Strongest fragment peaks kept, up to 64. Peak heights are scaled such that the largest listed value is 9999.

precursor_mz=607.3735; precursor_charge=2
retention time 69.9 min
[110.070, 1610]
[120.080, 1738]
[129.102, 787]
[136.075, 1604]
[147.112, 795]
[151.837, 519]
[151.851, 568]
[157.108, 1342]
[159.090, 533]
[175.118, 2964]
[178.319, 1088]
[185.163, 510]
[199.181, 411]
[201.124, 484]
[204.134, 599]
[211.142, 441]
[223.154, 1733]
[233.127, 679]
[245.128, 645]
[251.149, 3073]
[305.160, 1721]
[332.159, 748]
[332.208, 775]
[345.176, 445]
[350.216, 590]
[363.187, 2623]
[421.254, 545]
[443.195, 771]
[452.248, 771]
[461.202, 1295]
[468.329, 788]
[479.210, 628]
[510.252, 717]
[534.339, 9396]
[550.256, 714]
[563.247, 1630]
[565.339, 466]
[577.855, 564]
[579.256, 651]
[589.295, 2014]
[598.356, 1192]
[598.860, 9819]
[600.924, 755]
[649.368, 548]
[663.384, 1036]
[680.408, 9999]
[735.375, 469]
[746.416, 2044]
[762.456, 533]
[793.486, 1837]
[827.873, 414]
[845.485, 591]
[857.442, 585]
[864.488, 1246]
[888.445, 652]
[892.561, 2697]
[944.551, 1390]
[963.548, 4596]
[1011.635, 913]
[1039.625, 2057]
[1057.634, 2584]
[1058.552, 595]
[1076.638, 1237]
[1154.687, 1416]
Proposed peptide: RLVVPDLVFR [near certain]
Modified residues: none | Formula: C57H96N16O13 | Theoretical neutral mass: 1212.7343 Da | Error: -1.5 ppm | Matched intensity: 54% | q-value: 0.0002 | Precursor neutral mass: 1212.732 Da
Annotated peaks: 175.118 = y1, 421.254 = y3, 534.339 = y4, 649.368 = y5, 746.416 = y6, 845.485 = y7, 944.551 = y8, 1057.634 = y9, 468.329 = b4, 680.408 = b6, 793.486 = b7, 892.561 = b8, 1039.625 = b9, 157.108 = y1-H2O, 305.160 = y2-NH3, 663.384 = b6-NH3, 1011.635 = a9, 598.860 = precursor-NH3²⁺, 120.080 = immonium F

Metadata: Species in the dataset: Yarrowia lipolytica and Rhodotorula toruloides. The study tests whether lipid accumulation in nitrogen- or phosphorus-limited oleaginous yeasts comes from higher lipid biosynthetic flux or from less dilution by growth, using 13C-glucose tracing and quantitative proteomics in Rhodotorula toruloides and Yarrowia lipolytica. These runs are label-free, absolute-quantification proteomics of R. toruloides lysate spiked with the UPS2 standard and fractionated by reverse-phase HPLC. Experimental condition: strain: IFO0880; material: cells; method: label-free data-dependent acquisition, Orbitrap Fusion Lumos. Digest: trypsin. Note that fragmentation was by HCD.